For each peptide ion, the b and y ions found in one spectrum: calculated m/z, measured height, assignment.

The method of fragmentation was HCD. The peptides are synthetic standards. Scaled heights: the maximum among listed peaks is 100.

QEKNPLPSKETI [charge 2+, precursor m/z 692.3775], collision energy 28
[
132.1019	5 y1
233.1496	13 y2
258.1085	10 b2
386.2034	6 b3
490.2871	7 y4
500.2463	14 b4
563.8270	10 y10(2+)
576.3064	15 b10(2+)
577.3192	5 y5
626.8303	17 b11(2+)
628.3483	5 y11(2+)
674.3719	100 y6
710.3832	24 b6
787.4560	5 y7
884.5088	44 y8
998.5517	21 y9
1022.5629	6 b9
1126.6466	8 y10
]

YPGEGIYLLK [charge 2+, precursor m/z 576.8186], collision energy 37
[
147.1128	93 y1
260.1969	51 y2
261.1234	21 b2
373.2809	36 y3
495.2870	66 y9(2+)
536.3442	29 y4
617.2930	39 b6
706.4498	35 y6
835.4924	21 y7
892.5139	100 y8
989.5666	26 y9
]

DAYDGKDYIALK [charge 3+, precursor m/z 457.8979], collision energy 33
[
147.1128	100 y1
187.0713	51 b2
260.1969	48 y2
331.2340	70 y3
350.1347	5 b3
425.7553	8 y7(2+)
444.3181	25 y4
454.2660	60 y8(2+)
511.7795	73 y9(2+)
593.3112	40 y10(2+)
607.3813	26 y5
628.8297	4 y11(2+)
650.2780	12 b6
722.4083	73 y6
765.3050	8 b7
850.5033	8 y7
907.5247	31 y8
928.3683	6 b8
1022.5517	24 y9
]

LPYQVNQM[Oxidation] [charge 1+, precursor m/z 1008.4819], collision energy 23
[
211.1441	2 b2
294.1118	11 y2
374.2074	2 b3
408.1548	23 y3
502.2660	40 b4
507.2232	21 y4
601.3344	100 b5
635.2817	26 y5
715.3774	56 b6
798.3451	18 y6
843.4359	78 b7
895.3978	26 y7
]

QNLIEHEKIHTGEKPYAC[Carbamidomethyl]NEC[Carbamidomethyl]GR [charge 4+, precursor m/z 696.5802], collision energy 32
[
243.1088	61 b2
356.1928	58 b3
392.1711	24 y3
398.1472	26 y6(2+)
521.2137	53 y4
560.2402	35 y14(3+)
563.7239	60 y9(2+)
635.2566	36 y5
720.8033	37 y12(2+)
729.3337	58 y18(3+)
771.3272	68 y13(2+)
772.3479	88 y19(3+)
795.2872	73 y6
810.0426	55 y20(3+)
839.8567	93 y14(2+)
847.7373	53 y21(3+)
866.3243	71 y7
960.4462	34 y16(2+)
1029.3877	38 y8
1126.4404	100 y9
]

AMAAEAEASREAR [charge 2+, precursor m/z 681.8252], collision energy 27
[
175.1190	21 y1
203.0849	5 b2
246.1561	100 y2
274.1220	14 b3
345.1881	6 y6(2+)
445.2279	26 y8(2+)
474.2017	4 b5
580.7864	15 y11(2+)
689.3689	13 y6
889.4486	5 y8
1117.4943	76 b11
1188.5314	21 b12
]